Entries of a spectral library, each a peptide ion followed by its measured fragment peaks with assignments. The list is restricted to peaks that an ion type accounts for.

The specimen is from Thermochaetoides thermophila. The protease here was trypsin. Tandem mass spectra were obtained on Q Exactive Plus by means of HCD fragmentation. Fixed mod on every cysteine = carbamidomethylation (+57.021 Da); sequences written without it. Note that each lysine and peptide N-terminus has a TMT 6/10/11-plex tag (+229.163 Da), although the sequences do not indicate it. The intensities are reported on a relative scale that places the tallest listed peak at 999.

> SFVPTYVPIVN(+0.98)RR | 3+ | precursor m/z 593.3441
120.080	105	F immonium
136.075	770	Y immonium
166.113	631	y2^2
175.119	354	y1
230.170	272	whole tag
331.219	241	y2
378.229	591	y6^2
464.270	255	b2
535.344	90	a3
563.338	999	b3
581.339	184	int PIVN(+0.98)R
738.430	400	y6-NH3
743.428	401	b5-H2O
755.451	600	y6
761.438	781	b5
896.508	198	a6
906.494	93	b6-H2O
924.501	434	b6
1023.570	195	b7
Estimated probability: 0.99

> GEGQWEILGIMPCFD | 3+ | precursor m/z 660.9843
102.054	96	E immonium
120.080	480	F immonium
159.091	351	W immonium
230.095	155	int PC-CO
230.170	122	whole tag
258.090	425	int PC
281.113	133	y2
284.196	74	int ILG
405.158	113	int PCF
441.143	98	y3
538.195	386	y4
601.313	532	b4
669.237	65	y5
759.395	63	a5
787.388	314	b5
888.439	93	a6
916.434	999	b6
1029.520	350	b7
1199.621	311	b9
1312.708	84	b10
Estimated probability: 0.99

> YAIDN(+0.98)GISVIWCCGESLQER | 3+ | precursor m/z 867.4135
159.091	515	W immonium
175.119	196	y1
230.170	203	whole tag
304.161	124	y2
432.219	171	y3
464.270	160	b2
577.354	327	b3
632.335	407	y5
692.380	571	b4
761.380	157	y6
807.401	440	b5
818.398	431	y7
864.429	999	b6
977.514	282	b7
978.426	654	y8
1046.534	785	b8-H2O
1064.544	419	b8
1138.459	825	y9
1145.602	227	b9-H2O
1163.612	410	b9
1276.696	313	b10
1324.538	805	y10
1437.621	181	y11
Estimated probability: 0.99